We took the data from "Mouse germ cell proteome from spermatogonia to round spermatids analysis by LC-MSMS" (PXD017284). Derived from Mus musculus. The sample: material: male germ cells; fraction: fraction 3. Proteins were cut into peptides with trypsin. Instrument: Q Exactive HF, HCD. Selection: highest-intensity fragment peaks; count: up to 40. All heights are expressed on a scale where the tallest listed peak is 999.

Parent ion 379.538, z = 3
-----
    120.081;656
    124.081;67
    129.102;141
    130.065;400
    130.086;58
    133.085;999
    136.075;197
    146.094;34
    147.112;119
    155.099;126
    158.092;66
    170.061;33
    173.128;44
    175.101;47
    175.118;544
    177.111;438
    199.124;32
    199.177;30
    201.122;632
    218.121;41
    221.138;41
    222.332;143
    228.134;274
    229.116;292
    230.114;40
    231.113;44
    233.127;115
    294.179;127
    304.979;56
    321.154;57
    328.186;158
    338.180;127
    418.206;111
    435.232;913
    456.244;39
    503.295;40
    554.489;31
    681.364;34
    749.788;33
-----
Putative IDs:
#1 DIVQFVPYR (99%)
Chemical formula: C54H81N13O14
Theoretical neutral mass: 1135.6026 Da
Intensity explained: 56%
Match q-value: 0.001
From protein: Copine-1 (Cpne1, Q8C166)
Organism: Mus musculus
Precursor neutral mass: 1135.592 Da
What each peak is: {"120.081": "Imm-F", "136.075": "Imm-Y", "158.092": "y1-NH3", "175.118": "y1", "201.122": "a2", "218.121": "y3++", "228.134": "internal VQ", "229.116": "b2", "321.154": "y2-NH3", "328.186": "b3", "338.180": "y2", "418.206": "y3-NH3", "435.232": "y3", "456.244": "b4", "681.364": "y5"}